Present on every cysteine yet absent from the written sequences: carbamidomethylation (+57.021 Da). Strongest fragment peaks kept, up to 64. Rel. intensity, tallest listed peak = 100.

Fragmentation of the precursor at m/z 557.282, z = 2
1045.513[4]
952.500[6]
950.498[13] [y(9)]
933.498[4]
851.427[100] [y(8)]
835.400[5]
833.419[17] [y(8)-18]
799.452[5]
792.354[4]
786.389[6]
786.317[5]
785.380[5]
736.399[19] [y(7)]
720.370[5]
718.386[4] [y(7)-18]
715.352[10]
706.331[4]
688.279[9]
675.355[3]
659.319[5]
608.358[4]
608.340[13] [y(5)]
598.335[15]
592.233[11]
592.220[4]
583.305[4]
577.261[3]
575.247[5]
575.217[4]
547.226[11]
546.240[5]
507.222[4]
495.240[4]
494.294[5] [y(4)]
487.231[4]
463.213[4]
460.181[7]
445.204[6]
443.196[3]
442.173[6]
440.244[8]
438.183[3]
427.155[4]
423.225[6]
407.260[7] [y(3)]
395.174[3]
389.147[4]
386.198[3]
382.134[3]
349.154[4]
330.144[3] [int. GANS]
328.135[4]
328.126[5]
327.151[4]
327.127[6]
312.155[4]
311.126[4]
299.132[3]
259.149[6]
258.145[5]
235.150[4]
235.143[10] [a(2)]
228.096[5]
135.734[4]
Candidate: YVDGANSFLK
Confidence in the match: 99%
Other possibilities: -
Modifications: none | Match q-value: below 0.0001 | Protein: Inclusion body clearance protein IML2 (SPBC83.16c, O94699) | Species: Schizosaccharomyces pombe | Observed mass: 1112.549 Da

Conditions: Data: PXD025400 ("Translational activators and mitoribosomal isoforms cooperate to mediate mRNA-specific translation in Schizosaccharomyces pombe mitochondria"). Species: Schizosaccharomyces pombe 927. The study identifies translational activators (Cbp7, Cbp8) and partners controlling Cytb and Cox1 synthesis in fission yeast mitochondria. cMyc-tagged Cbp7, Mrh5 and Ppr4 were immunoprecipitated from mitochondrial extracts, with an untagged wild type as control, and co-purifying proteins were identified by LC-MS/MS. Sample conditions: material: mitochondria; extract: anti-cMyc immunoprecipitate. Digest: trypsin. Mass spectrometer used: timsTOF Pro.